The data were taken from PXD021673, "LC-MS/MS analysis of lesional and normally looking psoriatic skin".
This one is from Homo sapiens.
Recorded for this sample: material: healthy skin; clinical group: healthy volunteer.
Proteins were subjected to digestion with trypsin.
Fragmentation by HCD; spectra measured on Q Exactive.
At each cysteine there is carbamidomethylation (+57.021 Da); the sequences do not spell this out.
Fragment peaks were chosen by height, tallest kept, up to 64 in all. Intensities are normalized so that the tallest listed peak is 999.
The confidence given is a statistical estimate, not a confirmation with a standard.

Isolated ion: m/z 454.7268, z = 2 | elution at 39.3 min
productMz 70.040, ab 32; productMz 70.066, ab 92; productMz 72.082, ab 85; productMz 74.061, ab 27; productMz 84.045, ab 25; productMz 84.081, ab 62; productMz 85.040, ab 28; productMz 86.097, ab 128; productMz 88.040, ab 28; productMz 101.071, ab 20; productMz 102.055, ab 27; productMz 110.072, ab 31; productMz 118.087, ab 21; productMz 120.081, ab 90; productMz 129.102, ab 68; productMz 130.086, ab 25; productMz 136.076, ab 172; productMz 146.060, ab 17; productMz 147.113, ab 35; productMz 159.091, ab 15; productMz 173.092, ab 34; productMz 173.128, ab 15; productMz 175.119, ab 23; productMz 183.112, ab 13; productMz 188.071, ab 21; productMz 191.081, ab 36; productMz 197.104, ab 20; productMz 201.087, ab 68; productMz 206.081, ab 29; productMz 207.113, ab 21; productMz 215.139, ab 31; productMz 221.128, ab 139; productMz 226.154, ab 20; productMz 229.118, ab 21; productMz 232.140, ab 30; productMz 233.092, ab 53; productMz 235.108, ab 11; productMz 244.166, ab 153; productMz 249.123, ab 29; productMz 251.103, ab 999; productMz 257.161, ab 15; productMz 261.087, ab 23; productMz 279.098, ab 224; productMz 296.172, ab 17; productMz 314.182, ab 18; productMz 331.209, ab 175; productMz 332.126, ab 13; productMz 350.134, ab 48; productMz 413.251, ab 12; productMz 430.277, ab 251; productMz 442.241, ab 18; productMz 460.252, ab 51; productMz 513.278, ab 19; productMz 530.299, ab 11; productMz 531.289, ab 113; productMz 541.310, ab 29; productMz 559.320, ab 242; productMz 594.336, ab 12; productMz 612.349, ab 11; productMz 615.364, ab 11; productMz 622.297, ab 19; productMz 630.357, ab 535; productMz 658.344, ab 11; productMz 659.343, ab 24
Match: DYAEVGRV
Probability correct: 99%
Molecular formula: C39H61N11O14
Error: -1.0 ppm
Cleavages seen: 5 of 7
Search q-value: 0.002
Protein: Haptoglobin (HP, P00738)
Residues: 271-278
Protein's organism: Homo sapiens
Peptide ends: one end was not made by the enzyme
Order not fixed by the main ion series: D1-Y2, G6-R7
Interpreted peaks:
118.087,y1
331.209,y3
430.277,y4
559.320,y5
630.357,y6
279.098,b2
350.134,b3
257.161,y2-NH3
314.182,y3-NH3
413.251,y4-NH3
541.310,y5-H2O
612.349,y6-H2O
261.087,b2-H2O
332.126,b3-H2O
88.040,a1
251.103,a2
173.092,int. AE-CO
201.087,int. AE
207.113,int. YA-CO
229.118,int. EV
235.108,int. YA
442.241,int. EVGR
72.082,Imm-V
84.045,Imm-E-H2O
102.055,Imm-E
136.076,Imm-Y